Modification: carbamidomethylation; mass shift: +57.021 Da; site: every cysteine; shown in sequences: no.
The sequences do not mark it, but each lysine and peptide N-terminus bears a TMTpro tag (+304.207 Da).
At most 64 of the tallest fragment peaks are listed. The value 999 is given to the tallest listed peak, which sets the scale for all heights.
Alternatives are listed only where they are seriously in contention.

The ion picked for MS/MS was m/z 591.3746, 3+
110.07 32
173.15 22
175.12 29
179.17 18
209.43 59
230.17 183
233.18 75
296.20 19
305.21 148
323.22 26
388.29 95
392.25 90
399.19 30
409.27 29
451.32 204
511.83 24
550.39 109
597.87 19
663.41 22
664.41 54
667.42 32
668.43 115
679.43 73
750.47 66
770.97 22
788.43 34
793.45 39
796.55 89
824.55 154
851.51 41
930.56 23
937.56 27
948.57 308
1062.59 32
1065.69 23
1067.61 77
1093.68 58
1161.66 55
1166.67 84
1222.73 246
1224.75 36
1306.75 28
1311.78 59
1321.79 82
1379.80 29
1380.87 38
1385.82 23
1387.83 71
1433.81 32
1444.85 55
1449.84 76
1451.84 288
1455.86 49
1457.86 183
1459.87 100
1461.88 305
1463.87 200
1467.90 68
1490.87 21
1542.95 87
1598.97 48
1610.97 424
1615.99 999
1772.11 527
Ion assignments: 451.32 is y1; 550.39 is y2; 679.43 is y3; 750.47 is y4; 851.51 is y5; 948.57 is y6; 1380.87 is y7; 392.25 is b1; 824.55 is b2; 511.83 is b4^2; 1093.68 is b5; 1222.73 is b6; 1321.79 is b7; 930.56 is y6-H2O; 796.55 is a2; 1065.69 is a5; 1772.11 is precursor; 399.19 is internal PTAE; 305.21 is cleaved tag
Candidate: SKPTAEVK
P(correct): 0.99
Other candidates: -
Modifications: only the fixed ones
Precursor mass error: -0.3 ppm
Intensity explained: 35%
Bonds covered: 7 of 7
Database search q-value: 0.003
Precursor neutral mass: 1771.102 Da
Order not shown by the fragments: none

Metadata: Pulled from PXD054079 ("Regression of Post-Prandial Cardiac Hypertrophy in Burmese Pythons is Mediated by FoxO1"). Material from Python bivittatus was analysed. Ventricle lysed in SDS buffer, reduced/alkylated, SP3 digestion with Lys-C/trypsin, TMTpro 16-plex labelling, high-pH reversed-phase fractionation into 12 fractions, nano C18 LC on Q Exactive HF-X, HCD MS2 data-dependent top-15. Sample conditions: material: heart ventricle tissue; mixed: pooled feeding timepoints (TMT multiplex). Proteins were subjected to digestion with trypsin. Spectra were acquired on Q Exactive HF-X. The peak lists were processed by MaxQuant, which moves fragments of known charge to their 1+ m/z.